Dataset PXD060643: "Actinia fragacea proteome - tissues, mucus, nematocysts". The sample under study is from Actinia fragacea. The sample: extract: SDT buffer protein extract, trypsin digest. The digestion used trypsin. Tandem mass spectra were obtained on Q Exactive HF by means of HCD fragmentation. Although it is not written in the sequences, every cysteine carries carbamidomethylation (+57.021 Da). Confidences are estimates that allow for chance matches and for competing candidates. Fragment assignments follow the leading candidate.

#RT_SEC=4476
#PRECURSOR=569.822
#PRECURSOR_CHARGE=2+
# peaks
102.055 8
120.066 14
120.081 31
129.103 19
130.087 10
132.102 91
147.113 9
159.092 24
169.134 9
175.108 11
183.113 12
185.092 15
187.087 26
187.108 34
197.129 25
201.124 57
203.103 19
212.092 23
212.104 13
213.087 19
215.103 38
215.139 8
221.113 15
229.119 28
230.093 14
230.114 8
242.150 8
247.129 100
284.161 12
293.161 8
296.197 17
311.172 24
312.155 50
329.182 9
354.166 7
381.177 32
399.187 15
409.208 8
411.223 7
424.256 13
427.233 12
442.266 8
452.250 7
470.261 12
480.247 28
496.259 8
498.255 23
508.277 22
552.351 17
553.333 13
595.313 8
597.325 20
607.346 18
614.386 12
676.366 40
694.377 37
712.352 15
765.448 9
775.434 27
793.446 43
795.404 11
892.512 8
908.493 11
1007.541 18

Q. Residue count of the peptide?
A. 11 residues in total.

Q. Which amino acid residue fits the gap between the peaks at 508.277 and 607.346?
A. Difference 99.069, in line with valine (V) (residue mass 99.068).

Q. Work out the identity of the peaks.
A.
- 132.102: y(1)
- 247.129: y(2)
- 197.129: b(2)
- 296.197: b(3)
- 508.277: b(5)
- 607.346: b(6)
- 694.377: b(7)
- 793.446: b(8)
- 892.512: b(9)
- 1007.541: b(10)
- 229.119: y(2)-H2O
- 676.366: b(7)-H2O
- 775.434: b(8)-H2O
- 169.134: a(2)
- 765.448: a(8)
- 312.155: int. VPD
- 399.187: int. PDVS
- 409.208: int. PVPD
- 411.223: int. VPDV
- 498.255: int. PDVSV
- 595.313: int. PVPDVS
- 597.325: int. PDVSVV

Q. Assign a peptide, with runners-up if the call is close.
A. VPVPDVSVVDL 0.98

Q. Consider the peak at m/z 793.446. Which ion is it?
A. Assignment for m/z 793.446: b(8), i.e. the first 8 residues (VPVPDVSV), charge 1+.

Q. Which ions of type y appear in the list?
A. y1 and y2.